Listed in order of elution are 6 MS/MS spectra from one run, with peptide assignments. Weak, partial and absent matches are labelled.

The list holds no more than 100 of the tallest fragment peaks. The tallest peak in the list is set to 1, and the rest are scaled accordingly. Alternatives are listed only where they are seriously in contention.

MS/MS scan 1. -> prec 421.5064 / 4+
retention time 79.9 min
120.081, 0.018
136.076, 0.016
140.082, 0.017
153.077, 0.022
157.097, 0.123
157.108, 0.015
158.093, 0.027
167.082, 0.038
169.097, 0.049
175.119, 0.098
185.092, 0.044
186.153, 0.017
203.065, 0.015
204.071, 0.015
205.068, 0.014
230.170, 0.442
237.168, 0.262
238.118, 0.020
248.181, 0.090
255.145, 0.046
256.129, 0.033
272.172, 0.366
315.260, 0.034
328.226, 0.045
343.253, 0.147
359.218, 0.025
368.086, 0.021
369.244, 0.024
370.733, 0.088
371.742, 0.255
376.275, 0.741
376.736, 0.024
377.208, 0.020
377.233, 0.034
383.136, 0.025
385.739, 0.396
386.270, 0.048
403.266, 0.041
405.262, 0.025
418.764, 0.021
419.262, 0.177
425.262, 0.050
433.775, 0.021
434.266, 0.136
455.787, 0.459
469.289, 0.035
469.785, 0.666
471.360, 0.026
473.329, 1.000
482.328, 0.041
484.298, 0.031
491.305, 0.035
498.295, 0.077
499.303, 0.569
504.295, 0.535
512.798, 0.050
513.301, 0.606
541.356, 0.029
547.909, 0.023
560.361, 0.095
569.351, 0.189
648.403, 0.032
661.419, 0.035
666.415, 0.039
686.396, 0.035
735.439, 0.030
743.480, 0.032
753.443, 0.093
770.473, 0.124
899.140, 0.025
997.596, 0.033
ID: (tmt)-RLPSSPASPSPK(tmt) via the M+1 peak - firm, 99%
Molecular formula: C69[13C]8H130N18[15N]2O21 | Matched intensity: 66%
Annotation: 157.097 [int(PS-CO)], 167.082 [int(PS-H2O)], 169.097 [int(PA)], 185.092 [int(PS)], 230.170 [cleaved tag], 237.168 [y2^2], 238.118 [int(SPA-H2O)], 256.129 [int(SPA)], 272.172 [y3-NH3^2], 376.275 [y1], 376.736 [b5-H2O^2], 385.739 [b5^2], 386.270 [b1], 425.262 [b6-H2O^2], 434.266 [b6^2], 469.785 [b7^2], 471.360 [a2], 473.329 [y2], 482.328 [b2-NH3], 504.295 [b8-H2O^2], 513.301 [b8^2], 560.361 [y3], 666.415 [b4-NH3], 753.443 [b5-NH3], 770.473 [b5]

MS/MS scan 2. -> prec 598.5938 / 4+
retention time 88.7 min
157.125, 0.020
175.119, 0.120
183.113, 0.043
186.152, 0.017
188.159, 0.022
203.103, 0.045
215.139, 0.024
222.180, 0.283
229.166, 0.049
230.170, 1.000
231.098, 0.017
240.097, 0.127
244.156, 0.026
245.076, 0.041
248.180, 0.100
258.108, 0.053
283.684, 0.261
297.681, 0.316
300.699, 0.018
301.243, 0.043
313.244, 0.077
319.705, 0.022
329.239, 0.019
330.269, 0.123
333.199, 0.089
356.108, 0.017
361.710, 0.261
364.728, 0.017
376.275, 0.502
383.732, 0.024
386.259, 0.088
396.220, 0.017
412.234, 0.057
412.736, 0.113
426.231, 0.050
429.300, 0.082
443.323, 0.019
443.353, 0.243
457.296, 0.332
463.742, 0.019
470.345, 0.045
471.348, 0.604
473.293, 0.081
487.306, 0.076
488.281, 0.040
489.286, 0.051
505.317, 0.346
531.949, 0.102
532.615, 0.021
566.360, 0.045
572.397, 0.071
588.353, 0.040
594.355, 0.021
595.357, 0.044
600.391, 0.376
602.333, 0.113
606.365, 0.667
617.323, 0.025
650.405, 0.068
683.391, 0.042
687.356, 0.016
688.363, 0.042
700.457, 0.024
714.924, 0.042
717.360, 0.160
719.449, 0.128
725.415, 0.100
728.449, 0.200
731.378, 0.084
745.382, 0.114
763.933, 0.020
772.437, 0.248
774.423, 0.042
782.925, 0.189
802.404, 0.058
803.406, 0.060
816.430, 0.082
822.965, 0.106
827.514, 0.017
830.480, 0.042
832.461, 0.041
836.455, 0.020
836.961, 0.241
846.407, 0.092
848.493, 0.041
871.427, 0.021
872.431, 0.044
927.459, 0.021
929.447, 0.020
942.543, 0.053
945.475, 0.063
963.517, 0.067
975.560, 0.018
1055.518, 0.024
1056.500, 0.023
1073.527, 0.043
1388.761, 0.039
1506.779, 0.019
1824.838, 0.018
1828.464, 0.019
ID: K(tmt)IEQVDK(tmt)EDEITEK(tmt) - firm, 98%
Molecular formula: C96[13C]12H182N21[15N]3O35 | Error: -2.2 ppm | Matched intensity: 61%
Annotation: 203.103 [int(TE-CO)], 215.139 [int(IT)], 230.170 [cleaved tag], 231.098 [int(TE)], 240.097 [int(EQ-H2O)], 244.156 [y2-H2O^2], 245.076 [int(ED)], 258.108 [int(EQ)], 300.699 [b3^2], 330.269 [a1], 364.728 [b4^2], 376.275 [y1], 443.353 [a2], 471.348 [b2], 473.293 [int(DK(tmt))], 487.306 [y2-H2O], 505.317 [y2], 572.397 [a3], 588.353 [y3-H2O], 600.391 [b3], 602.333 [int(DK(tmt)E)], 606.365 [y3], 650.405 [b7^2], 700.457 [a4], 714.924 [b8^2], 717.360 [int(DK(tmt)ED)], 719.449 [y4], 725.415 [y8^2], 728.449 [b4], 731.378 [int(K(tmt)EDE)], 763.933 [b9-NH3^2], 772.437 [b9^2], 782.925 [y9^2], 827.514 [b5], 830.480 [y5-H2O], 832.461 [y10^2], 836.961 [b10^2], 848.493 [y5], 942.543 [b6], 963.517 [y6]

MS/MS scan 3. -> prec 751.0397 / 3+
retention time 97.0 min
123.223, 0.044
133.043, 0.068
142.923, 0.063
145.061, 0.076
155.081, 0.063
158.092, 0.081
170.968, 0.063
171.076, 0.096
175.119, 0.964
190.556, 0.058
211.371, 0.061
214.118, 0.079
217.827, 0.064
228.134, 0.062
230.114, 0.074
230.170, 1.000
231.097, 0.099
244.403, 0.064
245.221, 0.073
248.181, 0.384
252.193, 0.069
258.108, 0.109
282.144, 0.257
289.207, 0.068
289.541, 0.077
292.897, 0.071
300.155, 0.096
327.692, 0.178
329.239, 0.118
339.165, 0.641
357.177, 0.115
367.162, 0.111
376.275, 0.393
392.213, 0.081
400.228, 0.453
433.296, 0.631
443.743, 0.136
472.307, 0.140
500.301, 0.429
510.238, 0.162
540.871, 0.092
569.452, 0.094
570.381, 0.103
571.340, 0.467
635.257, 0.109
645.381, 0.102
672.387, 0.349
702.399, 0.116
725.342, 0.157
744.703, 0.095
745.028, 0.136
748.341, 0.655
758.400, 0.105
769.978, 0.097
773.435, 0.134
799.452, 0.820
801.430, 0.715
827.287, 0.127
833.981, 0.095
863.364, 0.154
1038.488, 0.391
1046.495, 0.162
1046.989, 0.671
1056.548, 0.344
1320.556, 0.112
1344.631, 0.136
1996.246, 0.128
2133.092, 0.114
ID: (tmt)-GNVATEISTERDLGQC(cam)DR via the M+1 peak - firm, 99%
Molecular formula: C87[13C]4H153N28[15N]O35S | Matched intensity: 42%
Annotation: 133.043 [imm C(cam)], 158.092 [y1-NH3], 175.119 [y1], 230.170 [cleaved tag], 472.307 [a3], 500.301 [b3], 510.238 [y8^2], 571.340 [b4], 635.257 [y5], 672.387 [b5], 725.342 [y12^2], 744.703 [prec-H2O^3], 745.028 [prec-NH3^3], 748.341 [y6], 773.435 [a6], 801.430 [b6], 863.364 [y7], 1038.488 [b17^2]

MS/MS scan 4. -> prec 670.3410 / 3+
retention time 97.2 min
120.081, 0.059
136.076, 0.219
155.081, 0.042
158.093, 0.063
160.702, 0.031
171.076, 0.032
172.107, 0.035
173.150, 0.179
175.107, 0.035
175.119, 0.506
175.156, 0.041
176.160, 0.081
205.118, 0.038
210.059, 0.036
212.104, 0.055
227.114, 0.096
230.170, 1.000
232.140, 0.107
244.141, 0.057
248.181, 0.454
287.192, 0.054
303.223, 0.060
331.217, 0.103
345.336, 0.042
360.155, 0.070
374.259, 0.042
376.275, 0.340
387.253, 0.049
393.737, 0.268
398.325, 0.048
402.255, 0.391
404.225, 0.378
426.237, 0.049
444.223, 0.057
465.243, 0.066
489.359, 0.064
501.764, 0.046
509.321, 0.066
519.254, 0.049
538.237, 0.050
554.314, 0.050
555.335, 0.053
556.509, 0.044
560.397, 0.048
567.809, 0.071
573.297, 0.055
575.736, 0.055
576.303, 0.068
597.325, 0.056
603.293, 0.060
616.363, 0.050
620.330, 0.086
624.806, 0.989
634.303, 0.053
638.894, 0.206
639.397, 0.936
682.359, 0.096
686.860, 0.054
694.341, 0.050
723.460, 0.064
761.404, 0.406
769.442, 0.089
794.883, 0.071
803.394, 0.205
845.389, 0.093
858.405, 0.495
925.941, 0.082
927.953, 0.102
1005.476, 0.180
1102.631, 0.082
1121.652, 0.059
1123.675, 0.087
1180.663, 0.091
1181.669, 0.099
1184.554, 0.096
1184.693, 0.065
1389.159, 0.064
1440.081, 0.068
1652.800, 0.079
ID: (tmt)-TAPFDSRFPNQN(deam)QTR - firm, 98%
Molecular formula: C84[13C]4H134N25[15N]O28 | Error: +2.3 ppm | Matched intensity: 46%
Annotation: 120.081 [imm F], 158.093 [y1-NH3], 175.119 [y1], 230.170 [cleaved tag], 303.223 [a1], 331.217 [b1], 360.155 [int(PFD)], 374.259 [a2], 402.255 [b2], 404.225 [y3], 519.254 [y4], 576.303 [b8^2], 624.806 [y10^2], 761.404 [b5], 794.883 [b12-NH3^2], 803.394 [b12^2], 858.405 [y7], 1005.476 [y8]

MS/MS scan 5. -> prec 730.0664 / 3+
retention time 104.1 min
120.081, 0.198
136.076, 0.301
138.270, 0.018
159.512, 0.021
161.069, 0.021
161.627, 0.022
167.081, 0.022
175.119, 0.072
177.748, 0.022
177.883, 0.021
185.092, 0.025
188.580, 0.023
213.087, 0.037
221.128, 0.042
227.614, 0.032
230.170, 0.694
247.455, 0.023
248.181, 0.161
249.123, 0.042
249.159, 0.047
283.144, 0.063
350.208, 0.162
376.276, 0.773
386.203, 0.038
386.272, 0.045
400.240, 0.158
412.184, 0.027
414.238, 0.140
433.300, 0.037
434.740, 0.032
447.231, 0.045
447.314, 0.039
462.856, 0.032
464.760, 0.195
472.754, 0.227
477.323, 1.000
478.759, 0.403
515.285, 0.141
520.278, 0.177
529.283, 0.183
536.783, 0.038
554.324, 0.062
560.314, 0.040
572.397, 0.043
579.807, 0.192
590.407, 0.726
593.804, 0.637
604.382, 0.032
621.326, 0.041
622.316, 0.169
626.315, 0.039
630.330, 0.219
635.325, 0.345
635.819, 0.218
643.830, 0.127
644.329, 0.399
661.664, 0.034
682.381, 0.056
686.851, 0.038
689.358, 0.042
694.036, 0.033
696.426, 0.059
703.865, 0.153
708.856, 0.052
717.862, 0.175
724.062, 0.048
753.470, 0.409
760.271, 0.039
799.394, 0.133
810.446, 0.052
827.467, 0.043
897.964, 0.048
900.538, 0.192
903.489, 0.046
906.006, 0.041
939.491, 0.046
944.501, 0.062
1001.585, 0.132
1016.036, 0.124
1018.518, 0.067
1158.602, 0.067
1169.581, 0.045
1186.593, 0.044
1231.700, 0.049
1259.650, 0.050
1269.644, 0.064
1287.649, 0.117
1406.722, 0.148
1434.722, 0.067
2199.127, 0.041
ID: (tmt)-RGQQQETETFYLTK(tmt) via the M+1 peak - firm, 99%
Molecular formula: C91[13C]8H157N23[15N]2O30 | Matched intensity: 72%
Annotation: 120.081 [imm F], 136.076 [imm Y], 221.128 [int(TF-CO)], 230.170 [cleaved tag], 249.123 [int(TF)], 350.208 [b4^2], 376.276 [y1], 386.272 [b1], 412.184 [int(TFY)], 414.238 [b5^2], 477.323 [y2], 478.759 [b6^2], 520.278 [b7-H2O^2], 529.283 [b7^2], 554.324 [b3-NH3], 572.397 [y3-H2O], 590.407 [y3], 593.804 [b8^2], 635.325 [b9-H2O^2], 635.819 [b9-NH3^2], 644.329 [b9^2], 682.381 [b4-NH3], 708.856 [b10-H2O^2], 717.862 [b10^2], 724.062 [prec-NH3^3], 753.470 [y4], 799.394 [b11^2], 810.446 [b5-NH3], 827.467 [b5], 900.538 [y5], 939.491 [b6-NH3], 1001.585 [y6], 1158.602 [a8], 1169.581 [b8-NH3], 1186.593 [b8], 1259.650 [a9], 1269.644 [b9-H2O], 1287.649 [b9], 1406.722 [a10], 1434.722 [b10]

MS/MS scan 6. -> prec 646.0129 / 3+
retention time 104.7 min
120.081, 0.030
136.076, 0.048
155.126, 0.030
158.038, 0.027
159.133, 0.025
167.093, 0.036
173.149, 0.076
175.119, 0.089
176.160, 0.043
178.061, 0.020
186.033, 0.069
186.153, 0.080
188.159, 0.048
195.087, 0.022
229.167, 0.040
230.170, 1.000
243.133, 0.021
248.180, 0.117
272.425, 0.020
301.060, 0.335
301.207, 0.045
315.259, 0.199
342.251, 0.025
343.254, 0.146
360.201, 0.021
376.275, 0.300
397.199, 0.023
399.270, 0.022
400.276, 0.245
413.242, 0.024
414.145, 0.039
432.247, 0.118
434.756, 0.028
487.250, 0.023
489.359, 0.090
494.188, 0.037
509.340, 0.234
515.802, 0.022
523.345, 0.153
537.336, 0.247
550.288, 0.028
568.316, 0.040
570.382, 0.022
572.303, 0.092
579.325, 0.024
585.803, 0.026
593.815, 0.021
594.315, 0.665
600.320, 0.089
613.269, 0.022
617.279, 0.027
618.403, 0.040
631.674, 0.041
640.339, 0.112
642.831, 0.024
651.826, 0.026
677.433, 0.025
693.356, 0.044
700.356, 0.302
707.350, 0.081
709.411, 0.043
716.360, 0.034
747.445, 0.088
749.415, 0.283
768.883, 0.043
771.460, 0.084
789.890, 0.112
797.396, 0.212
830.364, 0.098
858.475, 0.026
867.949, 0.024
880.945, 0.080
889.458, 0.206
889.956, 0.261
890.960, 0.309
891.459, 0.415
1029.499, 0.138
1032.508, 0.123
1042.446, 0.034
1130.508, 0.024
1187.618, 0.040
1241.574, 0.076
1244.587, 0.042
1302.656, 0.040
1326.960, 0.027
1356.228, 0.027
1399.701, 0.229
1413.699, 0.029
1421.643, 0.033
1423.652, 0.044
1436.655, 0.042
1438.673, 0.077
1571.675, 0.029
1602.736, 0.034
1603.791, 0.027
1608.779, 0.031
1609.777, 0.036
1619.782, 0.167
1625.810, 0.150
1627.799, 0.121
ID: no confident match

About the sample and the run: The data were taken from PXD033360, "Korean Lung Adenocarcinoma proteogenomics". Sample from Homo sapiens. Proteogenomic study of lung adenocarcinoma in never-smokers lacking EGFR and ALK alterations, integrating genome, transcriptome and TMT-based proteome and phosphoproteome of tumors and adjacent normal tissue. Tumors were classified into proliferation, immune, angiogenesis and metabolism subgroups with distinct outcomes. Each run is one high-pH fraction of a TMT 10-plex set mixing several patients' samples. Experimental condition: material: lung tissue; clinical group: never-smoker lung adenocarcinoma without EGFR or ALK alteration; extract: tryptic peptides, high-pH reversed-phase fraction, global proteome; fraction: 12. Protease: trypsin. Instrument: Q Exactive, HCD.